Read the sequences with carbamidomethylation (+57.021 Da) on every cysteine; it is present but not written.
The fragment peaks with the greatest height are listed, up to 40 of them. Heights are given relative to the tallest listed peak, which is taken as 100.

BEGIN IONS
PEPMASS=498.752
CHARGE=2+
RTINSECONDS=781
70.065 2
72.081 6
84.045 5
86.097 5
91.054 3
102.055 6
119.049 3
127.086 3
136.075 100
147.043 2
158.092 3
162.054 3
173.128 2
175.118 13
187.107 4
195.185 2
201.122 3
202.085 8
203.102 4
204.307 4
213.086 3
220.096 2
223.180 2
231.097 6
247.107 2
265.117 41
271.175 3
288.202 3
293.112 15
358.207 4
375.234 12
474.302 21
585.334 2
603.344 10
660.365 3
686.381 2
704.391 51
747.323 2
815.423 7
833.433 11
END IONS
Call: YETEVSLR
Probability correct: 99%
Runners-up: none in contention
Modifications: none
Chemical formula: C43H69N11O16
From protein: Keratin, type I cuticular Ha5 (Krt35, Q497I4)
Residues: 186-193
Protein's organism: Mus musculus
Observed mass: 995.489 Da
Residues whose order the peaks leave open: none
Fragment assignments:
175.118 y1
288.202 y2
375.234 y3
474.302 y4
603.344 y5
704.391 y6
833.433 y7
293.112 b2
158.092 y1-NH3
271.175 y2-NH3
358.207 y3-NH3
585.334 y5-H2O
686.381 y6-H2O
815.423 y7-H2O
265.117 a2
173.128 int. SL-CO
187.107 int. VS
201.122 int. SL
203.102 int. ET-CO
213.086 int. ET-H2O
231.097 int. ET
72.081 immonium V
84.045 immonium E-H2O
86.097 immonium L/I
102.055 immonium E
136.075 immonium Y

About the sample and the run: In terms of species, the sample is from Mus musculus. Heart lysates in RIPA buffer immunoprecipitated with anti-DBT, anti-MCCA or IgG on protein G beads; tryptic peptides analysed label-free by nanoLC C18 on Q Exactive HF, positive ESI, data-dependent acquisition. Conditions of this sample: genotype: wild type; treatment: anti-MCCA antibody pull-down. Digestion of the proteins employed trypsin. Method used for fragmentation: HCD.